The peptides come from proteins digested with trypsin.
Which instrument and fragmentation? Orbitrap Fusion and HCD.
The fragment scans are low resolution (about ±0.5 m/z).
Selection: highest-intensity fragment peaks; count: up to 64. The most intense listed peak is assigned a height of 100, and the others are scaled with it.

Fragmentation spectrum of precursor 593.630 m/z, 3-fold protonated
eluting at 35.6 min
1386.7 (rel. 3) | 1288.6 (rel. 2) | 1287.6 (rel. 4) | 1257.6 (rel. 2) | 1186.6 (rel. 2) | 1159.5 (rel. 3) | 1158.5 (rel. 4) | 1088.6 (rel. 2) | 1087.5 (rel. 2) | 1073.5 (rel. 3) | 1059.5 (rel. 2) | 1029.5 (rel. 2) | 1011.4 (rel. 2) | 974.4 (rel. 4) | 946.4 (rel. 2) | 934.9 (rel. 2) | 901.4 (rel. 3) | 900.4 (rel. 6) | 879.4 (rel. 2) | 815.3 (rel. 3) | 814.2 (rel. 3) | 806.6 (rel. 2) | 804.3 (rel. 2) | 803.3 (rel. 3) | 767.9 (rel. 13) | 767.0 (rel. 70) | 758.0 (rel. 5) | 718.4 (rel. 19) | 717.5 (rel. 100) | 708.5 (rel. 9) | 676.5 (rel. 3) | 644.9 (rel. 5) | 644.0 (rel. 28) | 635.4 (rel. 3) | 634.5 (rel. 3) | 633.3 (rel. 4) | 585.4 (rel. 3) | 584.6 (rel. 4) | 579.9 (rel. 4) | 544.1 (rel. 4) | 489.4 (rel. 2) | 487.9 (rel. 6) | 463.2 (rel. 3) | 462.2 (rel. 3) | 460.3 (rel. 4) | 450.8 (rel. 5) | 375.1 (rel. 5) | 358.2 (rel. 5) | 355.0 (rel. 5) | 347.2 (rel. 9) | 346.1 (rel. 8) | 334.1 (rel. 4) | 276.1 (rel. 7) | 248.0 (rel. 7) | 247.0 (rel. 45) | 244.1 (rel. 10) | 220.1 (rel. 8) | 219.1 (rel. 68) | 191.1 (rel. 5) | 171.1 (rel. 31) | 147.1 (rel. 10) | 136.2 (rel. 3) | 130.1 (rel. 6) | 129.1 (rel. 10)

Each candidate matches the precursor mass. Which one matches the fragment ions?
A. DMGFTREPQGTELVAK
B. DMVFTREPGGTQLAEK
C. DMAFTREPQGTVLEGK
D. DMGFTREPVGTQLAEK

B. Compare the matched b and y ions: 8 for A, 14 for B, 3 for C and 10 for D.

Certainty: almost certain, 99%
Explained peaks: 129.1 is y1-H2O, 147.1 is y1, 219.1 is a2, 247.0 is b2, 276.1 is y2, 346.1 is b3, 347.2 is y3, 450.8 is y9^2+, 460.3 is y4, 644.0 is y12^2+, 708.5 is y13-H2O^2+ or b13-NH3^2+, 717.5 is y13^2+, 758.0 is y14-H2O^2+, 767.0 is y14^2+, 803.3 is y8, 879.4 is b7, 900.4 is y9, 901.4 is y9 M+1, 1029.5 is y10, 1073.5 is b10-NH3